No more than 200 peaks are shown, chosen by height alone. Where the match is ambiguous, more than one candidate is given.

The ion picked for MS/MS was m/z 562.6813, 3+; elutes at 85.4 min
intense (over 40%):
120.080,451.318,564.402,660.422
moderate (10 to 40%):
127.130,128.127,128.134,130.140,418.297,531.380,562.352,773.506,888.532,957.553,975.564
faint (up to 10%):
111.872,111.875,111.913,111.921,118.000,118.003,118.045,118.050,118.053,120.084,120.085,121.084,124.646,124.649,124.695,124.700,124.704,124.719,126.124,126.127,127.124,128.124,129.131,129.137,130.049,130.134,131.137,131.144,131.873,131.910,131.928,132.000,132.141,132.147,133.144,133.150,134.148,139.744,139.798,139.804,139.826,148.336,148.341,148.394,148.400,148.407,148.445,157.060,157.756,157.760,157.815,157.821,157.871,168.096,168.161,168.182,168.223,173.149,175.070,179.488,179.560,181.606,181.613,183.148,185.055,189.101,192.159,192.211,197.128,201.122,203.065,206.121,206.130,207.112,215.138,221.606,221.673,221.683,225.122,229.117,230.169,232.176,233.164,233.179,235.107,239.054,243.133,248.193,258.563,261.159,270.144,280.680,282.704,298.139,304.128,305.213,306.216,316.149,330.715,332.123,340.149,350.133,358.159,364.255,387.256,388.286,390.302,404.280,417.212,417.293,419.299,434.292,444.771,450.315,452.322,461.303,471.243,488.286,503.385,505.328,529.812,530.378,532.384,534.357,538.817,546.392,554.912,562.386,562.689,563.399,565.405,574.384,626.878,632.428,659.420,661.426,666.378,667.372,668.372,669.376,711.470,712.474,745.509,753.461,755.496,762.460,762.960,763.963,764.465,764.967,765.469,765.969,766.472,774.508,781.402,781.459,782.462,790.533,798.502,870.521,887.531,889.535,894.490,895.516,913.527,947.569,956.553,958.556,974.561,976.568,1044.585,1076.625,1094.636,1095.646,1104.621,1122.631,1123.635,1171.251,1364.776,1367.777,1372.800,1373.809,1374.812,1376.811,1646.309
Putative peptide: (tmtpro)-LLELDSFLK(tmtpro) (very strong)
Mods: a TMTpro tag on the N-terminus and a TMTpro tag on K9
Molecular formula: C67[13C]14H134N12[15N]4O21
Calculated mass: 1685.0261 Da
Error: -2.4 ppm
Share of listed intensity explained: 79%
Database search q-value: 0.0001
Protein's organism: Homo sapiens
Observed mass: 1685.022 Da
Peak annotations: imm(F) 120.080, imm(F)+i 121.084, tag reporter 126.124, tag reporter 126.127, tag reporter 127.124, tag reporter 127.130, tag reporter 128.124, tag reporter 128.127, tag reporter 128.134, tag reporter 129.131, tag reporter 129.137, tag reporter 130.134, tag reporter 130.140, tag reporter 131.137, tag reporter 131.144, tag reporter 132.141, tag reporter 132.147, tag reporter 133.144, tag reporter 133.150, tag reporter 134.148, internal-DS-CO 175.070, internal-DS-H2O 185.055, internal-LD-CO 201.122, internal-DS 203.065, internal-SF-CO 207.112, internal-LE-CO 215.138, internal-LE-H2O 225.122, internal-LD 229.117, internal-FL-CO 233.164, internal-SF 235.107, internal-LE 243.133, internal-FL 261.159, y2^2 282.704, internal-LDS-H2O 298.139, intact tag 305.213, intact tag+i 306.216, internal-LDS 316.149, internal-DSF-H2O 332.123, internal-ELD-H2O 340.149, internal-DSF 350.133, internal-ELD 358.159, a1 390.302, b1 418.297, b1+i 419.299, y1-NH3 434.292, y1 451.318, y1+i 452.322, internal-LELD 471.243, a2 503.385, b2 531.380, b2+i 532.384, y2-H2O 546.392, y2 564.402, y2+i 565.405, a3 632.428, b3 660.422, b3+i 661.426, y3 711.470, y3+i 712.474, a4 745.509, b4-H2O 755.496, b4 773.506, b4+i 774.508, y4 798.502, b5-H2O 870.521, b5 888.532, b5+i 889.535, y5-H2O 895.516, y5 913.527, a6 947.569, b6-H2O 957.553, b6-H2O+i 958.556, b6 975.564, b6+i 976.568, a7 1094.636, a7+i 1095.646, b7-H2O 1104.621, b7 1122.631, b7+i 1123.635

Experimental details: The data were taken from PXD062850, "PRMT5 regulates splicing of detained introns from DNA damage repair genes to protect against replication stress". The sample is from Homo sapiens. Urea lysis, reduction and alkylation, chloroform-methanol precipitation, LysC/trypsin digestion, TMT labelling, basic pH reversed-phase fractionation (96 concatenated to 24, 12 analysed), LC-MS/MS on Orbitrap Eclipse. Experimental condition: material: Merkel cell carcinoma cells. Digest: trypsin. Fragmentation was carried out by HCD, with Orbitrap Eclipse as the instrument.